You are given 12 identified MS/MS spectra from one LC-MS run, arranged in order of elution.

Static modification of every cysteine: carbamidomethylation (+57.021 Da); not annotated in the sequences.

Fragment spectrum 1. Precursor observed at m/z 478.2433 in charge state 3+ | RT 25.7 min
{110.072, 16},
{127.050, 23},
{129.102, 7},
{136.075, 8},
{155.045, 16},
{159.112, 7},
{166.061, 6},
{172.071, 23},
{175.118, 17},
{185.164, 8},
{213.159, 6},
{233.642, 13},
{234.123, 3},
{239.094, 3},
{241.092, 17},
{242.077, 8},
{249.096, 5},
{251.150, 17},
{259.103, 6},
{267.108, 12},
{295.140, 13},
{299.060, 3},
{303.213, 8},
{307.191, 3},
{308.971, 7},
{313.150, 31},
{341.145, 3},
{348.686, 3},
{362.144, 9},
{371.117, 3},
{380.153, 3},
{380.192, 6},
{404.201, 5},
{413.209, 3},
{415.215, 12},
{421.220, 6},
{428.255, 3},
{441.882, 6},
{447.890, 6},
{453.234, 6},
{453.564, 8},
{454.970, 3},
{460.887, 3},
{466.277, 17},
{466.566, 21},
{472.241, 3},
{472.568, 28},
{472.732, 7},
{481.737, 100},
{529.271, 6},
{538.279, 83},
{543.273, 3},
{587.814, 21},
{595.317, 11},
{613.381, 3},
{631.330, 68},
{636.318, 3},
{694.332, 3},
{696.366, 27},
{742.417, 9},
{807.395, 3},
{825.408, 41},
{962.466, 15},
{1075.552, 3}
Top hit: GNSVIHETEYKR
How sure: 0.99
Other contenders: -
Mods: none | Cleavages seen: 10 of 11 | Protein match: Nuclear protein MDM1 (MDM1, Q8TC05) | Protein positions: 225-236 | Measured neutral mass: 1431.708 Da | Stretches of unproven order: G1-N2
Interpreted peaks: 481.737 y7 2+; 538.279 y8 2+; 631.330 y10 2+; 825.408 y6; 472.568 p-NH3 3+; 696.366 y5; 172.071 b2; 587.814 y9 2+; 241.092 b3-H2O; 251.150 IH internal; 175.118 y1; 466.277 y3; 155.045 b2-NH3; 110.072 immonium H; 962.466 y7; 233.642 y3 2+; 267.108 HE internal; 595.317 y4; 303.213 y2; 136.075 immonium Y; 242.077 b3-NH3; 185.164 VI-CO internal; 472.732 y7-H2O 2+; 259.103 b3; 213.159 VI internal; 421.220 y10 3+; 529.271 y8-H2O 2+; 380.192 IHE internal; 249.096 HE-H2O internal; 404.201 y6-H2O 2+; 413.209 y6 2+; 341.145 b4-NH3; 348.686 y5 2+; 807.395 y6-H2O; 1075.552 y8; 472.241 p-H2O 3+

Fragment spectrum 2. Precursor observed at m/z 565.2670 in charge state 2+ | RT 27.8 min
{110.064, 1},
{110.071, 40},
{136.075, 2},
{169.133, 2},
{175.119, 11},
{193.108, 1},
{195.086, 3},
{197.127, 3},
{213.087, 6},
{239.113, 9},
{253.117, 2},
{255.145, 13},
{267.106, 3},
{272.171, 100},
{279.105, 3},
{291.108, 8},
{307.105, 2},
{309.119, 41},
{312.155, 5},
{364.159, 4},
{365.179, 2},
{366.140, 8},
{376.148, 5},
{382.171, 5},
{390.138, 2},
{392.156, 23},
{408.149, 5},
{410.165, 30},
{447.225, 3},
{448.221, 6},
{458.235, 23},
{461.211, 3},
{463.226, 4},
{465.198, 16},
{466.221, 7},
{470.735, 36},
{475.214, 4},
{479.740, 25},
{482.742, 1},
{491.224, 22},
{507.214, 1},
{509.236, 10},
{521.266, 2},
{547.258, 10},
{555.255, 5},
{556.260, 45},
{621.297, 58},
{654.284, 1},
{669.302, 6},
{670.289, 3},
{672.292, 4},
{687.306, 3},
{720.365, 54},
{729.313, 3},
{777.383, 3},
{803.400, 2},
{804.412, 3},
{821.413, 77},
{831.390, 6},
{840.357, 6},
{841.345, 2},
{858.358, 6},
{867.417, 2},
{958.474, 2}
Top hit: [Acetyl]-EHTVYGEPR
How sure: 0.99
Other contenders: -
Mods: acetylation on the N-terminus | Cleavages seen: 8 of 8 | Protein match: Melanoma-associated antigen 4 (MAGEA4, P43358) | Protein positions: 236-244 | Measured neutral mass: 1128.519 Da | Stretches of unproven order: none
Interpreted peaks: 272.171 y2; 821.413 y7; 621.297 y5; 720.365 y6; 556.260 p-H2O 2+; 309.119 b2; 110.071 immonium H; 470.735 y8-H2O 2+; 410.165 b3; 479.740 y8 2+; 458.235 y4; 392.156 b3-H2O; 491.224 b4-H2O; 255.145 y2-NH3; 175.119 y1; 509.236 b4; 239.113 HT internal; 291.108 b2-H2O; 840.357 b7-H2O; 858.358 b7; 382.171 a3; 672.292 b5; 729.313 b6; 136.075 immonium Y; 803.400 y7-H2O; 958.474 y8; 654.284 b5-H2O

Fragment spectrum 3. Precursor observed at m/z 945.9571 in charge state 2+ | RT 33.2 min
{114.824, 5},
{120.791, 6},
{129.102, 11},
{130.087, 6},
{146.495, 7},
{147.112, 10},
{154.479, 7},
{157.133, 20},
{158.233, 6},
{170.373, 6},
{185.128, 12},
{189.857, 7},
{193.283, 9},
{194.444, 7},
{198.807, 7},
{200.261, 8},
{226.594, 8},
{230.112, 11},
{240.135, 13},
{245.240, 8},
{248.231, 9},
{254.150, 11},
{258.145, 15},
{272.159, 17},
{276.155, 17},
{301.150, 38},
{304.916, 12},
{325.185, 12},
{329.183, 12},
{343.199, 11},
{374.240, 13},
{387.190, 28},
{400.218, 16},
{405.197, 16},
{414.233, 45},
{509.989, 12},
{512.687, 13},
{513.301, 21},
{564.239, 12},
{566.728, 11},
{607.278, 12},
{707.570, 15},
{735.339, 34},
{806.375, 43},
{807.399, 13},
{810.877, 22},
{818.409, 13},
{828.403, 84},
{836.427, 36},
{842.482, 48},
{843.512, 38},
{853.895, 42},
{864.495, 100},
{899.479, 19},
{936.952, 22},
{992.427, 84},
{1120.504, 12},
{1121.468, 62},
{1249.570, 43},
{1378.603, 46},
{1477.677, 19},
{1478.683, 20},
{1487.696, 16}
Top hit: AISAAVEKEGEAGAAMEEK
How sure: 0.99
Other contenders: -
Mods: none | Cleavages seen: 14 of 18 | Protein match: Testis-specific Y-encoded-like protein 4 (TSPYL4, Q9UJ04) | Protein positions: 158-176 | Measured neutral mass: 1889.900 Da | Stretches of unproven order: A1-I2, G10-E11, G13-A14, A15-M16
Interpreted peaks: 992.427 y10; 1121.468 y11; 1378.603 y13; 414.233 b5; 806.375 y8; 1249.570 y12; 853.895 y17 2+; 735.339 y7; 387.190 y3-H2O; 936.952 p-H2O 2+; 513.301 b6; 157.133 a2; 1478.683 y14 iso1; 899.479 b9; 1477.677 y14; 276.155 y2; 272.159 b3; 405.197 y3; 258.145 y2-H2O; 607.278 y5; 329.183 SAAV internal; 325.185 b4-H2O; 185.128 b2; 254.150 b3-H2O; 230.112 SAA internal; 129.102 y1-H2O; 343.199 b4; 147.112 y1; 130.087 y1-NH3

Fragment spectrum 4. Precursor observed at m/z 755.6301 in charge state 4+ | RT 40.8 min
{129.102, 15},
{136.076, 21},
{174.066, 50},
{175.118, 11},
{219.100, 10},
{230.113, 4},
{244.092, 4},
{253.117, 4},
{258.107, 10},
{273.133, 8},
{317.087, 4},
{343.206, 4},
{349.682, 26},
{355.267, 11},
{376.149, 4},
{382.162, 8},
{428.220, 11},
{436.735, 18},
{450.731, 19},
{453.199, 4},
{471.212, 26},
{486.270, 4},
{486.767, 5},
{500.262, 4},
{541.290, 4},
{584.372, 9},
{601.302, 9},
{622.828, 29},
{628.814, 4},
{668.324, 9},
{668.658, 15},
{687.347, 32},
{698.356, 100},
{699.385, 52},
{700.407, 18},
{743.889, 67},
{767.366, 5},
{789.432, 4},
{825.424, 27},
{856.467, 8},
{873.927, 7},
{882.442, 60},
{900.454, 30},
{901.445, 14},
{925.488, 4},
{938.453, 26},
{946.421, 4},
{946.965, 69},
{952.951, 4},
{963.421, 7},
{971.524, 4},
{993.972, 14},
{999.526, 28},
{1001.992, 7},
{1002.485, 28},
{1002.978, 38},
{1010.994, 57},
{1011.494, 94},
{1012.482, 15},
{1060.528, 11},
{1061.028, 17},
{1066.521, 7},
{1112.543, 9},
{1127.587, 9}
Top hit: KLLTQEWVQENYLEYRQAPGSDPVR
How sure: 0.90
Other contenders: -
Mods: none | Cleavages seen: 6 of 24 | Protein match: Melanoma-associated antigen 8 (MAGEA8, P43361) | Protein positions: 247-271 | Measured neutral mass: 3018.491 Da | Stretches of unproven order: K1-L3, T4-Q5, E6-W7, Q9-S21, D22-V24
Interpreted peaks: 1011.494 y17 2+; 1002.978 y17-NH3 2+; 1002.485 y17-H2O 2+; 938.453 y16-H2O 2+; 136.076 immonium Y; 1061.028 y18 2+; 355.267 b3; 175.118 y1; 584.372 b5; 873.927 y15-H2O 2+; 486.270 y4

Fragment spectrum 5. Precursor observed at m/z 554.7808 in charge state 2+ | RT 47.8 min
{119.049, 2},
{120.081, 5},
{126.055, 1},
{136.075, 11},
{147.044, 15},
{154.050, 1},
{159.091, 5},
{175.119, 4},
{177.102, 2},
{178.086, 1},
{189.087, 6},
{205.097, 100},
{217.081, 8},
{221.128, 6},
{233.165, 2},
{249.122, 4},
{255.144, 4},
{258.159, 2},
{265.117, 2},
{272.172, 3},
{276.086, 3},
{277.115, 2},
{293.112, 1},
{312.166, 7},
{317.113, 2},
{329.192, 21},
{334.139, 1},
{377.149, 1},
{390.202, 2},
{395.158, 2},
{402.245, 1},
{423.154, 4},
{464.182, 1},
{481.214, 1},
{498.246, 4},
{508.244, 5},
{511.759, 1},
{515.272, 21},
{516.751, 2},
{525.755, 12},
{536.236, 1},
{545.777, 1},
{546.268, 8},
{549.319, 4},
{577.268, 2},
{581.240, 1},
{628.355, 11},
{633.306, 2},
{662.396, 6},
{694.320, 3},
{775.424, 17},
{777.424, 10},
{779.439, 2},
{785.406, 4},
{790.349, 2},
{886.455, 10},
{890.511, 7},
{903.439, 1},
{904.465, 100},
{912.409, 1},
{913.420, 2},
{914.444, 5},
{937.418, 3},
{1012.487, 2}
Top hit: [Acetyl]-YQFLWGPR
How sure: 0.99
Other contenders: -
Mods: acetylation on the N-terminus | Cleavages seen: 6 of 7 | Measured neutral mass: 1107.547 Da | Stretches of unproven order: Y1-Q2
Interpreted peaks: 515.272 y4; 329.192 y3; 775.424 y6; 136.075 immonium Y; 628.355 y5; 886.455 y7-NH3; 546.268 p-NH3 2+; 312.166 y3-NH3; 120.081 immonium F; 159.091 immonium W; 255.144 y2-NH3; 175.119 y1; 498.246 y4-NH3; 272.172 y2; 317.113 b2-NH3; 577.268 b4-NH3; 178.086 a1; 545.777 p-H2O 2+; 334.139 b2; 464.182 b3-NH3

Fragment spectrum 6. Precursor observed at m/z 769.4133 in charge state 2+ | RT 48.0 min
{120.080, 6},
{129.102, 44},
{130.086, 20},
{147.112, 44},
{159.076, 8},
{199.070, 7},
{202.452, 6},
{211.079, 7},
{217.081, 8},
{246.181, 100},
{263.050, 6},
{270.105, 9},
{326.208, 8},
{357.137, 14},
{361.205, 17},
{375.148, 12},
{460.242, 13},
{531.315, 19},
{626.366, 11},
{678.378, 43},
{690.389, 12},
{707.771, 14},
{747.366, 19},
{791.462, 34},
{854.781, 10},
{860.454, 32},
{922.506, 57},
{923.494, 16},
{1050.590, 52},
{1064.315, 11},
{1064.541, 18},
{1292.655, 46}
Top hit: ASESLKMIFGIDVK
How sure: 0.99
Other contenders: -
Mods: none | Cleavages seen: 11 of 13 | Protein match: Melanoma-associated antigen 4 (MAGEA4, P43358) | Protein positions: 155-168 | Measured neutral mass: 1536.812 Da | Stretches of unproven order: A1-S2, E3-S4
Interpreted peaks: 246.181 y2; 922.506 y8; 1050.590 y9; 1292.655 b12; 129.102 y1-H2O; 147.112 y1; 678.378 y6; 791.462 y7; 860.454 b8; 130.086 y1-NH3; 531.315 y5; 747.366 b7; 1064.541 b10; 361.205 y3; 357.137 b4-H2O; 375.148 b4; 690.389 y12 2+; 270.105 b3-H2O; 217.081 SE internal; 159.076 b2; 199.070 SE-H2O internal; 120.080 immonium F

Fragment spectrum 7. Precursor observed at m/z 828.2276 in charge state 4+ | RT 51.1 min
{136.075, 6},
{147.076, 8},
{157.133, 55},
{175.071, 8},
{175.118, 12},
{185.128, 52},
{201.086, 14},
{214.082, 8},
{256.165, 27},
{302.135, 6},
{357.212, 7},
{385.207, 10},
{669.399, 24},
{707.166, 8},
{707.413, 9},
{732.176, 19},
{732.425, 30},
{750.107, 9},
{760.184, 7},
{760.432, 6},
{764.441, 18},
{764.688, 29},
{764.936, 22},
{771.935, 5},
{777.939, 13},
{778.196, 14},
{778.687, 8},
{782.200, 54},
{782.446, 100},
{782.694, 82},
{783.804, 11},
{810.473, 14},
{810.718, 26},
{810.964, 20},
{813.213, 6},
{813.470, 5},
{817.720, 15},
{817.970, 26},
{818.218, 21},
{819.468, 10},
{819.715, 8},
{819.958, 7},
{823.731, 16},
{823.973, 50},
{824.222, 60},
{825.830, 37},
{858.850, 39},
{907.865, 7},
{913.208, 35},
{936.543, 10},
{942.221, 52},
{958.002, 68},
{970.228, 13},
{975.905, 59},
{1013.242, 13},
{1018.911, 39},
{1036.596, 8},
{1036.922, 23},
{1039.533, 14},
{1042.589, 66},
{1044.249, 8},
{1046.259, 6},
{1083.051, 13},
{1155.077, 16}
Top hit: ALAETSYVKVLEHVVRVNARVRIAYPSLR
How sure: 0.90
Other contenders: -
Mods: none | Cleavages seen: 11 of 28 | Protein match: Melanoma-associated antigen 4 (MAGEA4, P43358) | Protein positions: 278-306 | Measured neutral mass: 3308.881 Da | Stretches of unproven order: A1-L2, K9-V10, L11-E12, H13-R22, I23-L28
Interpreted peaks: 782.446 y27 4+ iso1; 782.694 y27 4+ iso2; 1042.589 y27 3+; 824.222 p-NH3 4+ iso1; 975.905 y25 3+; 157.133 a2; 782.200 y27 4+; 942.221 y24 3+; 185.128 b2; 823.973 p-NH3 4+; 1018.911 y26 3+; 858.850 y22 3+; 825.830 y21 3+; 913.208 y23 3+; 764.688 y26 4+ iso1; 256.165 b3; 669.399 y17 3+; 764.936 y26 4+ iso2; 764.441 y26 4+; 823.731 p-H2O 4+; 201.086 AE internal; 175.118 y1; 385.207 b4; 819.468 y7; 750.107 y19 3+; 357.212 a4; 302.135 AET internal; 136.075 immonium Y

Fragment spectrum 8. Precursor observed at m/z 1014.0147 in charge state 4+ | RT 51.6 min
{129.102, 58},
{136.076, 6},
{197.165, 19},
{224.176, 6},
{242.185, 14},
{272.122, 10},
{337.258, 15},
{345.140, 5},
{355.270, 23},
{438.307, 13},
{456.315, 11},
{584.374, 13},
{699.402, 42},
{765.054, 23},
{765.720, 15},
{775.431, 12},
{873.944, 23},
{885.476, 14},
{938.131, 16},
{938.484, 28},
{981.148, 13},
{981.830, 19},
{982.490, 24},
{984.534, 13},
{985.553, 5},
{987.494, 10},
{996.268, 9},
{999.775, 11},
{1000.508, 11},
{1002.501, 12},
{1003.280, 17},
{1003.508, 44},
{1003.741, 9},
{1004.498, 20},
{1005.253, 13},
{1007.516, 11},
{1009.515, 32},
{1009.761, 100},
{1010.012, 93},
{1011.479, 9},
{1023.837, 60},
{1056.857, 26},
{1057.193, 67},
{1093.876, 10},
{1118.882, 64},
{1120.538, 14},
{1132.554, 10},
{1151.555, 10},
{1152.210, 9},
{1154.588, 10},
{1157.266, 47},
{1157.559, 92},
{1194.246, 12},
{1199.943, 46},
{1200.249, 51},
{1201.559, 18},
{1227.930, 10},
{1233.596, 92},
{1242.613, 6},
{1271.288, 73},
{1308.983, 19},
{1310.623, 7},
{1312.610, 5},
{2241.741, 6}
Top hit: KLLTQDWVQENYLEYRQVPGSNPARYEFLWGPR
How sure: 0.90
Other contenders: -
Mods: none | Cleavages seen: 14 of 32 | Protein match: Melanoma-associated antigen 4 (MAGEA4, P43358) | Protein positions: 245-277 | Measured neutral mass: 4052.030 Da | Stretches of unproven order: N11-E14, Y15-R16, Q17-V18, P19-E27, F28-R33
Interpreted peaks: 1009.761 p-NH3 4+; 1010.012 p-NH3 4+ iso1; 1233.596 y30 3+; 1271.288 y31 3+; 1057.193 y26 3+ iso1; 1118.882 y27 3+; 1023.837 y25 3+; 699.402 b6; 1009.515 p-H2O 4+; 1056.857 y26 3+; 765.054 y19 3+; 355.270 b3; 873.944 y15 2+; 1308.983 y32 3+; 938.131 y23 3+; 337.258 b3-H2O; 885.476 b7; 242.185 b2; 981.148 y24 3+; 438.307 b4-H2O; 584.374 b5; 984.534 b8; 775.431 y6; 456.315 b4; 987.494 y17 2+; 224.176 b2-H2O; 136.076 immonium Y; 345.140 TQD internal

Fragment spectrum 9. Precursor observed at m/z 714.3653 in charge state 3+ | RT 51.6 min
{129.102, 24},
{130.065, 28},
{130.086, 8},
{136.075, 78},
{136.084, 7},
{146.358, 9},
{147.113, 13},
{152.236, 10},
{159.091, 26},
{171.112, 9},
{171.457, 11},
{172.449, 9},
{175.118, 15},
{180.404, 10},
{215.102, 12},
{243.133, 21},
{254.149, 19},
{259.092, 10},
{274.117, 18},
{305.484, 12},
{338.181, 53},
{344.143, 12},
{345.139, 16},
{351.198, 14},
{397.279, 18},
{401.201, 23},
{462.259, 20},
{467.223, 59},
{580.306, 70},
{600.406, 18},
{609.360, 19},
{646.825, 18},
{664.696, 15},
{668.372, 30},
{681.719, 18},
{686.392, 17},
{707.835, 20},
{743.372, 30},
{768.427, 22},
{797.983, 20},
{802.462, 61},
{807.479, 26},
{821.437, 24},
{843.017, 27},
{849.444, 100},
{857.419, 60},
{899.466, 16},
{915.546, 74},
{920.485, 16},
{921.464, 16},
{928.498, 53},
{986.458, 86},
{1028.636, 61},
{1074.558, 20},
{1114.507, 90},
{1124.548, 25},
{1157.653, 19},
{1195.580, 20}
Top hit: [Carbamyl]-KLLTQDWVQENYLEYR
How sure: 0.90
Other contenders: -
Mods: carbamylation on the N-terminus | Cleavages seen: 9 of 15 | Measured neutral mass: 2140.074 Da | Stretches of unproven order: K1-W7
Interpreted peaks: 1114.507 y8; 986.458 y7; 136.075 immonium Y; 580.306 y4; 857.419 y6; 467.223 y3; 338.181 y2; 928.498 b7; 743.372 y5; 159.091 immonium W; 1195.580 y9-H2O; 609.360 b5-H2O; 345.139 TQD internal; 175.118 y1

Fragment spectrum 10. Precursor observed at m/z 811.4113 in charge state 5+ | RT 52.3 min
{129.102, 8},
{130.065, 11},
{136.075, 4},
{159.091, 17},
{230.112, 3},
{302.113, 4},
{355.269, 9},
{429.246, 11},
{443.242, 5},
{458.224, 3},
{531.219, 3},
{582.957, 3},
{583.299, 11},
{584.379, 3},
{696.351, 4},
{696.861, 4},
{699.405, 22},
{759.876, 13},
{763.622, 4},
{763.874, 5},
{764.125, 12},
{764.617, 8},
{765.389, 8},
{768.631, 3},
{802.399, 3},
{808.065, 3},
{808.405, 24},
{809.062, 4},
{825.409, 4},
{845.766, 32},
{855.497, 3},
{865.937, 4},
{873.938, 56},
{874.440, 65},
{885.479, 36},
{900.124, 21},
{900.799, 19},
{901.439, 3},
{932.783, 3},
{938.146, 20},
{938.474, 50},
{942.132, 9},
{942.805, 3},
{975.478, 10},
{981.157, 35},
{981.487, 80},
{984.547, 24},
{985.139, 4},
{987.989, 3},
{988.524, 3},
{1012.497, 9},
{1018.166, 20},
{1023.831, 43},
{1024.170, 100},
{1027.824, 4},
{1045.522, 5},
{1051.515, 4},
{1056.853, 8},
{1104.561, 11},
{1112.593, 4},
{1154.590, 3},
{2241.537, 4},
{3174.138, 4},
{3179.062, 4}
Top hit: KLLTQDWVQENYLEYRQVPGSNPARYEFLWGPR
How sure: 0.90
Other contenders: -
Mods: none | Cleavages seen: 14 of 32 | Protein match: Melanoma-associated antigen 4 (MAGEA4, P43358) | Protein positions: 245-277 | Measured neutral mass: 4052.020 Da | Stretches of unproven order: K1-L3, T4-Q5, E14-Q17, G20-N22, P23-R33
Interpreted peaks: 1024.170 y25 3+ iso1; 981.487 y24 3+ iso1; 874.440 y15 2+ iso1; 873.938 y15 2+; 938.474 y23 3+ iso1; 1023.831 y25 3+; 885.479 b7; 981.157 y24 3+; 845.766 y21 3+; 984.547 b8; 699.405 b6; 900.124 y22 3+; 938.146 y23 3+; 159.091 immonium W; 759.876 b12 2+; 1104.561 b17 2+; 355.269 b3; 1056.853 y26 3+; 443.242 b7 2+; 302.113 DW internal; 136.075 immonium Y; 1112.593 b9; 825.409 y14 2+; 696.351 y11 2+; 584.379 b5; 808.065 y20 3+; 531.219 TQDW internal; 582.957 y15 3+; 230.112 TQ internal; 458.224 LTQD internal

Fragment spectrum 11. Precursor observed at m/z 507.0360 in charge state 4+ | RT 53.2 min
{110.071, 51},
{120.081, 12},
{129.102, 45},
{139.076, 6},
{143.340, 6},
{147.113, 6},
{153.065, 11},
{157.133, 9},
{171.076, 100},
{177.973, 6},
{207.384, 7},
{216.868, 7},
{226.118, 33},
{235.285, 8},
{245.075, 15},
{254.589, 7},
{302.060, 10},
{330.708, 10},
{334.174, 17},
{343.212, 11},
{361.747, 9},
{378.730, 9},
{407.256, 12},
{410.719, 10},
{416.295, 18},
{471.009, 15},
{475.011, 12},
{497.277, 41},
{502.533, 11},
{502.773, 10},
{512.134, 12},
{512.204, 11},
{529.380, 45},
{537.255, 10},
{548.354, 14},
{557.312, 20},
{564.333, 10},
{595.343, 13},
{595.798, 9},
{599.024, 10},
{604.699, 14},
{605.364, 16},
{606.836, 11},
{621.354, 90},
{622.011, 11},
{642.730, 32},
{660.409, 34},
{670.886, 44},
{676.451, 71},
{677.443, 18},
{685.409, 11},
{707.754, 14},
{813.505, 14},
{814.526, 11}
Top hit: [Acetyl]-EALSNKVDELAHFLLRK
How sure: 0.90
Other contenders: -
Mods: acetylation on the N-terminus | Cleavages seen: 8 of 16 | Protein match: Melanoma-associated antigen 4 (MAGEA4, P43358) | Protein positions: 108-124 | Measured neutral mass: 2024.115 Da | Stretches of unproven order: E1-L3, S4-K6, D8-A11, L15-R16
Interpreted peaks: 621.354 y10 2+; 676.451 y5; 110.071 immonium H; 529.380 y4; 129.102 y1-H2O; 670.886 y11 2+; 557.312 y14 3+; 416.295 y3; 334.174 b6-H2O 2+; 813.505 y6; 407.256 y6 2+; 120.081 immonium F; 502.533 p-H2O 4+; 502.773 p-NH3 4+; 147.113 y1

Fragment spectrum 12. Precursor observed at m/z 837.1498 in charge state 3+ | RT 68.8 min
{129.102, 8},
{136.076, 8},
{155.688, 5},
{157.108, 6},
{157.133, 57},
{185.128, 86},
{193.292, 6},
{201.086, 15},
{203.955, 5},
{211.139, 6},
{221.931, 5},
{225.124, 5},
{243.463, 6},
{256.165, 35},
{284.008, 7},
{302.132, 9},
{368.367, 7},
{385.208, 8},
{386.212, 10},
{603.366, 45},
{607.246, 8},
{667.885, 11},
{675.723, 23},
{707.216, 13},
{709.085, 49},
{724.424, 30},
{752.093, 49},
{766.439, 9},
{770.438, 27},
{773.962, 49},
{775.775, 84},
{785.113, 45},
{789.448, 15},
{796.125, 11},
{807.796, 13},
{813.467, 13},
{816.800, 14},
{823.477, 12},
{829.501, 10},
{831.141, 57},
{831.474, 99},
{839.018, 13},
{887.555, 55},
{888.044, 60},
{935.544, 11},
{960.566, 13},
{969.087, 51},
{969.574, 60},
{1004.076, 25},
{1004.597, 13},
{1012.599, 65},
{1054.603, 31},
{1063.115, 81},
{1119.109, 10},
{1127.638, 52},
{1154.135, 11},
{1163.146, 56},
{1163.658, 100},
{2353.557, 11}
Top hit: ALAETSYVKVLEHVVRVNARVR
How sure: 0.90
Other contenders: -
Mods: none | Cleavages seen: 11 of 21 | Measured neutral mass: 2508.428 Da | Stretches of unproven order: V8-K9, H13-R22
Interpreted peaks: 831.474 p-NH3 3+; 185.128 b2; 775.775 y20 3+; 1063.115 y18 2+; 1012.599 y17 2+; 831.141 p-H2O 3+; 157.133 a2; 1163.146 y20 2+; 887.555 y15 2+; 1127.638 y19 2+; 969.087 y16 2+; 752.093 y19 3+; 773.962 y13 2+; 603.366 y10 2+; 256.165 b3; 1054.603 y18-NH3 2+; 724.424 y12 2+; 1004.076 y17-NH3 2+; 201.086 AE internal; 960.566 y16-NH3 2+; 813.467 y21 3+; 667.885 y11 2+; 1154.135 y20-H2O 2+; 1119.109 y19-NH3 2+; 829.501 y14-NH3 2+; 302.132 AET internal; 385.208 b4; 136.076 immonium Y; 157.108 y1-H2O

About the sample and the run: Source species: Homo sapiens. Proteins were digested with trypsin. Fragmented using HCD.